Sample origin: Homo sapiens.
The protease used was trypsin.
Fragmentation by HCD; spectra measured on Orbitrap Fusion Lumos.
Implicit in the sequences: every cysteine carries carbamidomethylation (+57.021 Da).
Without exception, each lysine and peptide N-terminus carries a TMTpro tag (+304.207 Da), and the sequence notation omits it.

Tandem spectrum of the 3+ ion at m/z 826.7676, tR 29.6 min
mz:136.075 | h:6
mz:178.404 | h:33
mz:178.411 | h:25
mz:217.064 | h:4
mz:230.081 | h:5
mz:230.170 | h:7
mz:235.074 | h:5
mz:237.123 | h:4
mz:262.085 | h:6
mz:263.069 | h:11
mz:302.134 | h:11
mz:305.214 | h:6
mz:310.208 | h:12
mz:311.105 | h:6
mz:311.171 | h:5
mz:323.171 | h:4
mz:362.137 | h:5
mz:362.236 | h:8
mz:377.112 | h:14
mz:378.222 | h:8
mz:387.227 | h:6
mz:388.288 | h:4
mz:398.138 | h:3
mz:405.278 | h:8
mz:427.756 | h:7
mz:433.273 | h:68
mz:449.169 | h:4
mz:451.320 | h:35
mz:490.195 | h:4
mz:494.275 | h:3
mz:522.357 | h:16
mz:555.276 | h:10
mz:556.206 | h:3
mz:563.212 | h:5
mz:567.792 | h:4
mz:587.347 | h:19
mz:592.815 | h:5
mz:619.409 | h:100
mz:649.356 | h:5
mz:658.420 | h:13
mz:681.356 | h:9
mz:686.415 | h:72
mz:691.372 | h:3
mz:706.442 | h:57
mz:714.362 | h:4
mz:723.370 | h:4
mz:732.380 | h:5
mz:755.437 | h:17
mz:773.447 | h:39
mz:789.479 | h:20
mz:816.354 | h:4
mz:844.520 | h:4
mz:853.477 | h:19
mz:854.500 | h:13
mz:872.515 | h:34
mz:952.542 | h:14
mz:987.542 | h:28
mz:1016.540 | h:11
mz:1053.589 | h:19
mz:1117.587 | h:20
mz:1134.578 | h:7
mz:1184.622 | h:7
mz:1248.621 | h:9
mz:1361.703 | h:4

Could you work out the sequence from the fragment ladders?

The precursor at m/z 826.7676, charge 3+, has a neutral mass of 2477.281 Da.

y series | from C-terminus | start H2O + H+ (19.018):
y1 451.320: +432.302 = K(+304.21)
y2 522.357: +71.037 = A
y3 619.409: +97.052 = P
y4 706.442: +87.033 = S
y5 853.477: +147.035 = M(+15.99)
y6 1016.540: +163.063 = Y
y7 1117.587: +101.047 = T
Remaining mass between the last y ion and MH+: 1360.70 = a gap (residues unknown)

In the b series, reading runs from the N-terminus and begins at a proton (1.007):
b1 362.236: +361.229 = G with the terminal +304.21
b2 433.273: +71.037 = A
b4 587.347: +154.074 = a gap that may be G + P (this step gives no order)
b5 686.415: +99.068 = V
b6 773.447: +87.032 = S
b7 872.515: +99.068 = V
b8 987.542: +115.027 = D
b9 1134.578: +147.036 = M(+15.99)
b10 1248.621: +114.043 = N
b11 1361.703: +113.082 = L/I

The steps fix GA<154.074>VSVDM[+15.9949]NLTYM[+15.9949]SPAK, where a mass stands for residues that they leave open. Any L could be I.

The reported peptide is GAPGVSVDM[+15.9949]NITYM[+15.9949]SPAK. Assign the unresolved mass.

- PG: calculated 154.074, observed 154.074
Whole peptide: calculated 2477.279 Da, measured 2477.281.

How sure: high, 99%
Labelled peaks:
ion	m/z
y1	451.320
y2	522.357
y3	619.409
y3^2	310.208
y4	706.442
y5	853.477
y6	1016.540
y7	1117.587
b1	362.236
b2	433.273
b4	587.347
b5	686.415
b6	773.447
b7	872.515
b8	987.542
b9	1134.578
b10	1248.621
b11	1361.703
y5-CH4SO	789.479
y6-CH4SO	952.542
y7-CH4SO	1053.589
b6-H2O	755.437
b7-H2O	854.500
b10-CH4SO	1184.622
a2	405.278
a5	658.420
a7	844.520
int. M[+15.9949]S-H2O	217.064
int. M[+15.9949]S	235.074
int. M[+15.9949]N	262.085
int. DM[+15.9949]	263.069
int. SVD	302.134
int. YM[+15.9949]	311.105
int. VDM[+15.9949]	362.137
int. DM[+15.9949]N	377.112
int. YM[+15.9949]S	398.138
int. SVDM[+15.9949]	449.169
int. DM[+15.9949]NI	490.195
int. PGVSVD	555.276
imm Y	136.075
cleaved tag	305.214